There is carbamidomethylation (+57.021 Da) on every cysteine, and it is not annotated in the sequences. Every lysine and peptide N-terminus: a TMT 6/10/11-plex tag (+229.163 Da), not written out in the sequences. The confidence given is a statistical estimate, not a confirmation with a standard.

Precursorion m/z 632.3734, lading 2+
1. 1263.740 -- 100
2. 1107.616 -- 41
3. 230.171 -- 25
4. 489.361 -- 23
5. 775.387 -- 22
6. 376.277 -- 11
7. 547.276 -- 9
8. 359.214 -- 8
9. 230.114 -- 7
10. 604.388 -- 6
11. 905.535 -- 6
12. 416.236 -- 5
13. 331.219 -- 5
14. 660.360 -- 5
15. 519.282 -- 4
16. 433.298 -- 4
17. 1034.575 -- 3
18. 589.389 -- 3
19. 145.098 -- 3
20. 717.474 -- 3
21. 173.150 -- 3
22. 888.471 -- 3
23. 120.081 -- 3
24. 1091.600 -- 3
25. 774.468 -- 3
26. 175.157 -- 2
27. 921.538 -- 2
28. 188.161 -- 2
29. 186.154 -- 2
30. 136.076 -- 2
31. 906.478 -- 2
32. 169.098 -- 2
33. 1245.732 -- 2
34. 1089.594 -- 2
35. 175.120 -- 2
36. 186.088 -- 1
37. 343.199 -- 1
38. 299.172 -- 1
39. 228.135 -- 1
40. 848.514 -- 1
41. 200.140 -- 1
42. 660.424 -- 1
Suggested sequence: EGMIDLK (prob. 99%)
Chemical formula: C50[13C]8H100N10[15N]2O16S
Precursor mass error: +1.0 ppm
Explained intensity: 71%
Bond coverage: 6 of 6
Observed mass: 1262.732 Da
Ion assignments:
- 230.171: tag ion
- 331.219: a_1
- 359.214: b_1
- 376.277: y_1
- 416.236: b_2
- 489.361: y_2
- 519.282: a_3
- 547.276: b_3
- 604.388: y_3
- 660.360: b_4
- 717.474: y_4
- 775.387: b_5
- 848.514: y_5
- 888.471: b_6
- 905.535: y_6
- 1263.740: parent

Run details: The biological material was derived from Cupriavidus necator H16. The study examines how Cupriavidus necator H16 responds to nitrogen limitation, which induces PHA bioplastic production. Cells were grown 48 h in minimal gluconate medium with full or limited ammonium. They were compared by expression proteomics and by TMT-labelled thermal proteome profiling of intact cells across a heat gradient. The sample: strain: H16; material: cells. Peptides were produced with trypsin as the protease. MS/MS acquired on Q Exactive. Fragment peaks have been charge-reduced to 1+ wherever their charge could be determined.